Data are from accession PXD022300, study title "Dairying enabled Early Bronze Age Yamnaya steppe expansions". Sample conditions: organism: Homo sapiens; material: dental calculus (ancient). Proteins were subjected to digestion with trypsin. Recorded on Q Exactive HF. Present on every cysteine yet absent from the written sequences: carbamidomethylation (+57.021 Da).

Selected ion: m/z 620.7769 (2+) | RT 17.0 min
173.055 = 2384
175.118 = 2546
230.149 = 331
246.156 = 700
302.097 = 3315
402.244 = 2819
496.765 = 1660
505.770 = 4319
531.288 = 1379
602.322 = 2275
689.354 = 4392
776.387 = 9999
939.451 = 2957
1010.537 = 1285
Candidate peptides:
* GDEYSSAEGVAR 99%
Modified residues: none; Molecular formula: C50H77N15O22; Error: +2.0 ppm; Intensity explained: 81%; Bond coverage: 9 of 11; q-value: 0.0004; Neutral mass: 1239.539 Da; Order not shown by the fragments: G1-D2, G9-V10
Fragment annotation: 776.387 = y8; 689.354 = y7; 302.097 = b3; 939.451 = y9; 402.244 = y4; 175.118 = y1; 173.055 = b2; 602.322 = y6; 531.288 = y5; 246.156 = y2